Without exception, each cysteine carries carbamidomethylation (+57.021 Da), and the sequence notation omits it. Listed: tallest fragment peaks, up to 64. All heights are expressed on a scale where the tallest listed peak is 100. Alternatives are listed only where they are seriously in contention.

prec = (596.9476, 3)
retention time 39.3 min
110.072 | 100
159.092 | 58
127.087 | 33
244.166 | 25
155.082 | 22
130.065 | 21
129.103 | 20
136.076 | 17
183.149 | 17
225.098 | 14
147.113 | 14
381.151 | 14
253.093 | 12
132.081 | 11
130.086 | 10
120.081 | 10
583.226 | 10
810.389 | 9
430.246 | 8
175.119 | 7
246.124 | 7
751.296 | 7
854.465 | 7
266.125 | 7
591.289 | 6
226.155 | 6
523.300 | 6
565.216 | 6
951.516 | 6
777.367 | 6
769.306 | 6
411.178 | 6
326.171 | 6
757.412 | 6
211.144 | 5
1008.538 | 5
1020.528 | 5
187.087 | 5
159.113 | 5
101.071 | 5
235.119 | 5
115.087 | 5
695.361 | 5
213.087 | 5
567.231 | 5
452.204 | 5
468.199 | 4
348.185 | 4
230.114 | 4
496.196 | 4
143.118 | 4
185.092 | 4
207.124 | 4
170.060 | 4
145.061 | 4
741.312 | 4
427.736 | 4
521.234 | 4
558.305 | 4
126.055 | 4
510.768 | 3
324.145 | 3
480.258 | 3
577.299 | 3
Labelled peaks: y1+ (147.113), y2+ (244.166), y3+ (430.246), y4+ (558.305), y5+ (695.361), y5++ (348.185), y6+ (810.389), y8+ (1020.528), y8++ (510.768), b4+ (496.196), b5+ (583.226), b6+ (769.306), y1-H2O+ (129.103), y1-NH3+ (130.086), y2-H2O+ (226.155), b5-H2O+ (565.216), b6-H2O+ (751.296), a2+ (145.061), a4+ (468.199), a6+ (741.312), int(PI-CO) (183.149), int(PI) (211.144), int(HS) (225.098), int(DH) (253.093), int(HQ) (266.125), int(WH) (324.145), int(PID) (326.171), int(DHQ) (381.151), int(WHS) (411.178), int(HQW) (452.204), int(DHQW) (567.231), int(PIDHQ) (591.289), int(PIDHQW) (777.367), Imm-Q (101.071), Imm-H (110.072), Imm-W (159.092)
Call: DGWHSWPIDHQWPK (prob. 0.99)
Mods: none
Mass error: +2.3 ppm
Explained intensity: 66%
Bonds covered: 9 of 13
From protein: Hemopexin (HPX, F6X1I8)
Position in protein: 290-303
Observed mass: 1787.821 Da
Residues the ladder does not order: D1-H4, P7-I8

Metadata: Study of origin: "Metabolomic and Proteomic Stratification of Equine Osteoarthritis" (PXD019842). The sample under study is from Equus caballus. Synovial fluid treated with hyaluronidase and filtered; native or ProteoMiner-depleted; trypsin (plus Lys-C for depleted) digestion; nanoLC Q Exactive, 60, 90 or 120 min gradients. Conditions of this sample: material: synovial fluid; extract: native (no depletion). Peptides were produced with trypsin as the protease. Which instrument? Q Exactive.